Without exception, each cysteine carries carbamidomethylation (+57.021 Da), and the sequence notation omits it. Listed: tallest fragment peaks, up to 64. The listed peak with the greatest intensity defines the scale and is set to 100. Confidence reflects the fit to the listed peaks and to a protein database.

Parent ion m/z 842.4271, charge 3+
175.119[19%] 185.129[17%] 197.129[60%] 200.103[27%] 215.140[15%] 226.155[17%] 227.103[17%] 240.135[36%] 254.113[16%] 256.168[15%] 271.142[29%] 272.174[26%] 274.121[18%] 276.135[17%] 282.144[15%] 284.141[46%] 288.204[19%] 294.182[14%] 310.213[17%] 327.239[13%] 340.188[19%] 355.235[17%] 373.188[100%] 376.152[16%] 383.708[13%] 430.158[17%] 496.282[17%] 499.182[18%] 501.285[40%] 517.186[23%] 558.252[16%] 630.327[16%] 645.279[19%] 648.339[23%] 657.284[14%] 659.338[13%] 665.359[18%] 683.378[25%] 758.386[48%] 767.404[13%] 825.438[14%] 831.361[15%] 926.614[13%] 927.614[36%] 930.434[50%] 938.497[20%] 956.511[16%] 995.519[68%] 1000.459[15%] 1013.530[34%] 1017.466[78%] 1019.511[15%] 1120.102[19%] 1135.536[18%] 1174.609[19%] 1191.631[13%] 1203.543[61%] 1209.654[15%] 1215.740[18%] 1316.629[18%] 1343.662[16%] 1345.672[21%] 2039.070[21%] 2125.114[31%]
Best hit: QAAPTTLTATGPVLWSGDGAEKPWA
ID confidence: 99%
Molecular formula: C114H173N29O36 | Calculated monoisotopic mass: 2524.2598 Da | Error: -0.1 ppm | Explained intensity: 58% | From protein: Methoxymalonate biosynthesis protein (SRIMR7_12715, A0ABY3YZ74) | Order not shown by the fragments: Q1-A2, P4-L7, T8-T10, P12-V13, G17-D18, G19-A20, W24-A25
Peak annotations: 197.129 (internal PV) | 200.103 (b2) | 215.140 (internal TL) | 226.155 (internal KP) | 240.135 (internal AAP) | 254.113 (b3-NH3) | 271.142 (b3) | 274.121 (internal WS) | 276.135 (y2) | 284.141 (internal PW) | 310.213 (internal PVL) | 373.188 (y3) | 501.285 (y4) | 630.327 (y5) | 665.359 (b7-H2O) | 683.378 (b7) | 758.386 (y7) | 930.434 (y9) | 938.497 (b10-H2O) | 956.511 (b10) | 995.519 (b11-H2O) | 1013.530 (b11) | 1017.466 (y10) | 1191.631 (b13-H2O) | 1203.543 (y11) | 1209.654 (b13) | 1316.629 (y12)

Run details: The sample was obtained from Streptomyces rimosus subsp. rimosus. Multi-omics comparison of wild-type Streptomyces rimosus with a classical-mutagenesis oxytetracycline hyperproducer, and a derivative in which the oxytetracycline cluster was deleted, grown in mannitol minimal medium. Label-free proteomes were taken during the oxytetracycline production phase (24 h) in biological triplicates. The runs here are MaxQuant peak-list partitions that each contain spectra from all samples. The sample: material: cells. Proteins were cut into peptides with trypsin. Which instrument? Q Exactive HF. Processing: isotope clusters collapsed and converted to charge 1; other peaks left as measured.